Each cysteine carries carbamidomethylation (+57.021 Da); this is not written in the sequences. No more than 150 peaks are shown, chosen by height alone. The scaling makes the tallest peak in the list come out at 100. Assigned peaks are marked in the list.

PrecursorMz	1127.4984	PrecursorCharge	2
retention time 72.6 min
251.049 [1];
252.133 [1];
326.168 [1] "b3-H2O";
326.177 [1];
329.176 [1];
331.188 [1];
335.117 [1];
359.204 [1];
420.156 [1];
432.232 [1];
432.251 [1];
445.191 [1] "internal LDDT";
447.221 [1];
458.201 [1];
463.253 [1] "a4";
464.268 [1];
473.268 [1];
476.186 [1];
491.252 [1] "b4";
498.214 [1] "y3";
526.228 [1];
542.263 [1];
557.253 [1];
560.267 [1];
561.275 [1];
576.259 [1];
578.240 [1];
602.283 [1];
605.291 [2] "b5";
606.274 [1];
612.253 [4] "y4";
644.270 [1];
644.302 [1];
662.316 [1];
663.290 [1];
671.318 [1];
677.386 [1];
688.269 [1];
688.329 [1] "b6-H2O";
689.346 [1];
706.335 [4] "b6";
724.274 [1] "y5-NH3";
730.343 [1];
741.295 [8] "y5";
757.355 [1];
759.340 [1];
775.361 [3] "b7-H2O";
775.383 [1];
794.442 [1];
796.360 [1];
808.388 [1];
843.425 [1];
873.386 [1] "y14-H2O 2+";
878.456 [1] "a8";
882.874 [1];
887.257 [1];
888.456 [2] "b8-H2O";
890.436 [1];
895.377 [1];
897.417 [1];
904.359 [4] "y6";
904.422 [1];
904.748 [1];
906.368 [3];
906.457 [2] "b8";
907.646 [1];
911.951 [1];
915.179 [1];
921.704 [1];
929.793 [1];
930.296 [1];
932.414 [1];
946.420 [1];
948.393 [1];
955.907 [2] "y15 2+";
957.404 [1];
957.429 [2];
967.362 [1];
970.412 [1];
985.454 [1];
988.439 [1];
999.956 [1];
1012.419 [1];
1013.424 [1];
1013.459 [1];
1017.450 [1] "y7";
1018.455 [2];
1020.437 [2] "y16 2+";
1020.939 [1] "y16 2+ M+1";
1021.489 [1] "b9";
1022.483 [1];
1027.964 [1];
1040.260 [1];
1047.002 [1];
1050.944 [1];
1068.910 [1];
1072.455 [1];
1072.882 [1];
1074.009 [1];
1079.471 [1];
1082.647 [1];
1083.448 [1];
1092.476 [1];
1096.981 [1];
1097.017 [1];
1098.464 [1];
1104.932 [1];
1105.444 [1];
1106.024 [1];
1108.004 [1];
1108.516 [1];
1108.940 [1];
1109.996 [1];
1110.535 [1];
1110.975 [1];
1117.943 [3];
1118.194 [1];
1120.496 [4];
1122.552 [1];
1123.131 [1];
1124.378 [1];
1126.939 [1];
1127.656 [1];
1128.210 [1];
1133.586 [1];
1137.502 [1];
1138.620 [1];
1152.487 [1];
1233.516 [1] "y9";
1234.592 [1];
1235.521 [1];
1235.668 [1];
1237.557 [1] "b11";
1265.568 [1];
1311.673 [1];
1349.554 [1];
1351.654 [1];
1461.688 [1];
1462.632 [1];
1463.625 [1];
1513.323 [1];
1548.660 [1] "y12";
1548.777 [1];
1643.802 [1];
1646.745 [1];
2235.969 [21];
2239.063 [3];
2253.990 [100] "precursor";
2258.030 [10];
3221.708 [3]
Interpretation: ITEFNTSLDDTLYENYCR
ID confidence: 0.99
Chemical formula: C97H144N24O36S
Monoisotopic mass: 2252.9896 Da
Precursor error: -3.3 ppm
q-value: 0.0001
Measured neutral mass: 2252.982 Da
Order taken from the database: I1-T2, S7-L8, D10-T11, Y16-R18

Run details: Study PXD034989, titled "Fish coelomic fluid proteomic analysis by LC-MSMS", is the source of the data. The proteins were cleaved with trypsin. The data come from timsTOF Pro.